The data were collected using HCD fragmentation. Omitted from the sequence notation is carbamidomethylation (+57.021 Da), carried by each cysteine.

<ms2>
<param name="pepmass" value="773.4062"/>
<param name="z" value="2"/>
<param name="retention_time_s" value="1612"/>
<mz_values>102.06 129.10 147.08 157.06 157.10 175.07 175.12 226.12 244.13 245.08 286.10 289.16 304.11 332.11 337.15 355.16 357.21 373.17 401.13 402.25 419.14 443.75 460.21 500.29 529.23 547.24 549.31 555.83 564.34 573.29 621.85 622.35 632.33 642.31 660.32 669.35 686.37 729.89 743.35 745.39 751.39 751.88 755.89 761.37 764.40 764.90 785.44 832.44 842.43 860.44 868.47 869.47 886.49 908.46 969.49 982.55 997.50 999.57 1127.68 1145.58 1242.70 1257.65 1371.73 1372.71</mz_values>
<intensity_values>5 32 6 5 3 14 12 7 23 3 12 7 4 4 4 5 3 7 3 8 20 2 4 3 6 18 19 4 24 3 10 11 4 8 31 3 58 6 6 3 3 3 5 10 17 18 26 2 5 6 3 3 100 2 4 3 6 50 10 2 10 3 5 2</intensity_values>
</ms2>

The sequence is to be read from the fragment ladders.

Charge 2+ and m/z 773.4062 put the neutral mass of the precursor at 1544.798 Da.

With water plus a proton (19.018) as the starting point, the y ladder from the C-terminus reads:
y1 175.12: +156.10 = R
y2 289.16: +114.04 = N
y3 402.25: +113.09 = L/I
y4 549.31: +147.06 = F
y5 686.37: +137.06 = H
y6 785.44: +99.07 = V
y7 886.49: +101.05 = T
y8 999.57: +113.08 = L/I
y9 1127.68: +128.11 = K
y10 1242.70: +115.02 = D
y11 1371.73: +129.03 = E
What remains between the final y ion and the whole peptide (MH+)? 174.08 = maybe S + S

The b ions, taken from the N-terminus, build up from a proton (1.007):
b2 175.07: +174.06 = maybe S + S
b3 304.11: +129.04 = E
b4 419.14: +115.03 = D
b5 547.24: +128.10 = K
b6 660.32: +113.08 = L/I
b7 761.37: +101.05 = T
b8 860.44: +99.07 = V
b9 997.50: +137.06 = H
b11 1257.65: +260.15 = a gap that fits F + L/I (order open)
What is left from the last b ion to MH+ less water: 270.14 = a gap that fits N + R (order open)

Putting the steps together: [174.06 Da]EDKLTVHFLNR. This is not a full sequence. Any L could be I.

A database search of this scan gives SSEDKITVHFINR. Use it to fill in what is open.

- SS: calculated 174.064, observed 174.06
Calculated mass 1544.795 Da; observed 1544.798 Da.

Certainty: 99%
Peak identities: Imm-E (102.06), a2 (147.08), b2-H2O (157.06), b2 (175.07), y1 (175.12), int(DK) (244.13), int(ED) (245.08), b3-H2O (286.10), y2 (289.16), b3 (304.11), int(SED) (332.11), int(EDK-H2O) (355.16), int(DKI) (357.21), int(EDK) (373.17), b4-H2O (401.13), y3 (402.25), b4 (419.14), y7 2+ (443.75), int(SEDK) (460.21), y8 2+ (500.29), b5-H2O (529.23), b5 (547.24), y4 (549.31), y9-NH3 2+ (555.83), y9 2+ (564.34), y10 2+ (621.85), y10 2+ iso1 (622.35), a6 (632.33), b6-H2O (642.31), b6 (660.32), y5-NH3 (669.35), y5 (686.37), y12 2+ (729.89), b7-H2O (743.35), b7 (761.37), prec-H2O 2+ (764.40), prec-NH3 2+ (764.90), y6 (785.44), a8 (832.44), b8-H2O (842.43), b8 (860.44), y7-H2O (868.47), y7-NH3 (869.47), y7 (886.49), y8-NH3 (982.55), b9 (997.50), y8 (999.57), y9 (1127.68), y10 (1242.70), b11 (1257.65), y11 (1371.73)